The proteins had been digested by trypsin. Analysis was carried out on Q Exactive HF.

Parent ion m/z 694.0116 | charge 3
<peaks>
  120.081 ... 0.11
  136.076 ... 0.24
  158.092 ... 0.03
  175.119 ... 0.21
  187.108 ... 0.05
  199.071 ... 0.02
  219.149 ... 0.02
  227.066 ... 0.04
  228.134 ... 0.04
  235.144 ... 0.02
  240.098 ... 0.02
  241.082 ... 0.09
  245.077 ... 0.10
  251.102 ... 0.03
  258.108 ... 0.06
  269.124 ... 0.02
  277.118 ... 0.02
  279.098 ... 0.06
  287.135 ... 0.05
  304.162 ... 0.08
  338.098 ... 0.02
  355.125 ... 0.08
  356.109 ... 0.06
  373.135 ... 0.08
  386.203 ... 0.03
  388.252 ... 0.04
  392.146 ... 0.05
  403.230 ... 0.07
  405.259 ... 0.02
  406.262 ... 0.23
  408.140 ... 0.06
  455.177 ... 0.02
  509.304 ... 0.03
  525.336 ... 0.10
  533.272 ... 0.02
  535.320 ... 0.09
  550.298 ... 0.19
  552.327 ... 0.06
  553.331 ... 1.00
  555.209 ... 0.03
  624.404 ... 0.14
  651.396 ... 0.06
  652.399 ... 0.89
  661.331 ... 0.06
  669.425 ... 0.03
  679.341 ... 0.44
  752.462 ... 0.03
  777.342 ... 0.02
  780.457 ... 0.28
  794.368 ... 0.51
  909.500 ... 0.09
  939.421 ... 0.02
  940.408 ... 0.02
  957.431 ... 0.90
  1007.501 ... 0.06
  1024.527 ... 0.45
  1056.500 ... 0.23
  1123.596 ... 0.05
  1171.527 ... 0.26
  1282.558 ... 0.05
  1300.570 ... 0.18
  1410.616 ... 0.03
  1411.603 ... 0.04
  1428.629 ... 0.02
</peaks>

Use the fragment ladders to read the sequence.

Precursor m/z 694.0116 at 3+ works out to 2079.013 Da neutral mass.

The y series is read from the C-terminus and starts from water plus a proton (19.018):
y1 175.119: +156.101 = R
y2 304.162: +129.043 = E
y3 403.230: +99.068 = V
y4 550.298: +147.068 = F
y5 679.341: +129.043 = E
y6 794.368: +115.027 = D
y7 957.431: +163.063 = Y
y8 1056.500: +99.069 = V
y9 1171.527: +115.027 = D
y10 1300.570: +129.043 = E
y11 1428.629: +128.059 = Q
Last y ion to MH+: 651.39 = a gap, left open

b ladder (N-terminus first), start = proton (1.007):
b1 406.262: +405.255 = T with the terminal +304.21
b2 553.331: +147.069 = F
b3 652.399: +99.068 = V
b4 780.457: +128.058 = Q
b5 909.500: +129.043 = E
b6 1024.527: +115.027 = D
b7 1123.596: +99.069 = V

The peptide that matches is (tmtpro)-TFVQEDVYDEFVER, with a calculated mass of 2079.012 Da.

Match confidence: 99%
Peak assignments:
120.081,immonium F
136.076,immonium Y
158.092,y1-17
175.119,y1
227.066,int. ED-18
228.134,int. VQ
240.098,int. QE-18
245.077,int. ED
251.102,int. YD-28
258.108,int. QE
277.118,int. EF
279.098,int. YD
287.135,y2-17
304.162,y2
355.125,int. QED-18
373.135,int. QED
386.203,y3-17
392.146,int. DEF
403.230,y3
406.262,b1
408.140,int. YDE
525.336,a2
533.272,y4-17
535.320,b2-18
550.298,y4
553.331,b2
555.209,int. YDEF
624.404,a3
652.399,b3
661.331,y5-18
679.341,y5
752.462,a4
777.342,y6-17
780.457,b4
794.368,y6
909.500,b5
939.421,y7-18
940.408,y7-17
957.431,y7
1007.501,b6-17
1024.527,b6
1056.500,y8
1123.596,b7
1171.527,y9
1282.558,y10-18
1300.570,y10
1410.616,y11-18
1411.603,y11-17
1428.629,y11